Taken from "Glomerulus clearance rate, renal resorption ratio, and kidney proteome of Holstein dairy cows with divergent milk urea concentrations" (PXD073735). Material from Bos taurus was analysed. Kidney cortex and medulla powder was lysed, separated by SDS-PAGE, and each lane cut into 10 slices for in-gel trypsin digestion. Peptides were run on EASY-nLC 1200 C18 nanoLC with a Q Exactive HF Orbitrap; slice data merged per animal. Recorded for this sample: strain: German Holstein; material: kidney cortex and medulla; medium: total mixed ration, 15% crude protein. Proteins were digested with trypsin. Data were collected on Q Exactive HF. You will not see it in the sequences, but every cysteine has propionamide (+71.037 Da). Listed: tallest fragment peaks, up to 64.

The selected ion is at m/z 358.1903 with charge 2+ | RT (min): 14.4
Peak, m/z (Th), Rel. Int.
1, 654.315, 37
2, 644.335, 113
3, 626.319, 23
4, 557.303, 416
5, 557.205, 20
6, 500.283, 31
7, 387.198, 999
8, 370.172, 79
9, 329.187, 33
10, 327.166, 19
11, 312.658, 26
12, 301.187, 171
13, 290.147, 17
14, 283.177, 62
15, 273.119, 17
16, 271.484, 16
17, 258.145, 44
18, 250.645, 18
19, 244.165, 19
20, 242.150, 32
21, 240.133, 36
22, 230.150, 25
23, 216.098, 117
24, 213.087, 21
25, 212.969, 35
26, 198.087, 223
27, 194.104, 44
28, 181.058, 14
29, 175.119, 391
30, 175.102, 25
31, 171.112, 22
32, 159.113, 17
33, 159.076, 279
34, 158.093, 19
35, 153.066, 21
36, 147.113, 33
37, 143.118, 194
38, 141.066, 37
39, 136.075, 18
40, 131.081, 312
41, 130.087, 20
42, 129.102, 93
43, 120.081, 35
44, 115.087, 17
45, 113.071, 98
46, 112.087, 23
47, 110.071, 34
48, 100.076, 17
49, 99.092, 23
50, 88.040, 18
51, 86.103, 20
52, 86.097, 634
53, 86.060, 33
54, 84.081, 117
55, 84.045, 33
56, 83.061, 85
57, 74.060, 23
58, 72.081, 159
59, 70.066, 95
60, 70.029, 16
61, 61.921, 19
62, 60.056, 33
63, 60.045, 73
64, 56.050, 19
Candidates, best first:
#1 ASGVPER	0.45
#2 SAGLPDR	0.15
Measured neutral mass: 714.366 Da
Matched peaks, taking the likeliest candidate:
- 557.30: y5+
- 175.12: y1+
- 131.08: a2+
- 159.08: b2+
- 198.09: b3-H2O+
- 72.08: immonium V
- 216.10: b3+
- 644.34: y6+
- 70.07: immonium P
- 60.05: immonium S
- 141.07: b2-H2O+
- 84.05: immonium E-H2O
- 500.28: y4+
- 112.09: immonium R-NH3
- 158.09: y1-NH3+
- 250.65: y4++